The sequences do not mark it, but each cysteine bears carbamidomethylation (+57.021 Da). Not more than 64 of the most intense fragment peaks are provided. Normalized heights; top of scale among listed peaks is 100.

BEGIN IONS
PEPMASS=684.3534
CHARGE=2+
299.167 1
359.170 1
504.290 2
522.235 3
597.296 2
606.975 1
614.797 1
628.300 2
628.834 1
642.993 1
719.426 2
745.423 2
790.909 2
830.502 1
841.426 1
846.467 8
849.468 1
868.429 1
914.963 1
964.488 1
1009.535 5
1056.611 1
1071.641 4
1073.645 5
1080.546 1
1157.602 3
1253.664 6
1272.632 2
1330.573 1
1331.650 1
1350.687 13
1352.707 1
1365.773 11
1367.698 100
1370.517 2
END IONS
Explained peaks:
- 745.423: y5
- 846.467: y6 +T
- 1009.535: y7 +Y
- 1253.664: y9 +PF
- 359.170: b3 +NPF
- 522.235: b4 +Y
- 597.296: b9 2+
- 1367.698: prec
Peptide: NPFYTK[hydroxyisobutyryl]EINR (very low, 35%); alternatively something unlisted (moderate, 65%)
Neutral mass: 1366.692 Da

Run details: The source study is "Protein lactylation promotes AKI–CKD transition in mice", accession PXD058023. Organism: Mus musculus. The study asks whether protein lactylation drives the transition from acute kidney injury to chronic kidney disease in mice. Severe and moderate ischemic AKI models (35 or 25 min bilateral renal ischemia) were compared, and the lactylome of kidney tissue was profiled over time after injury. Experimental condition: material: kidney. The enzyme used for digestion was trypsin. Instrument: timsTOF Pro. Note that fragments of known charge are reported as if singly charged.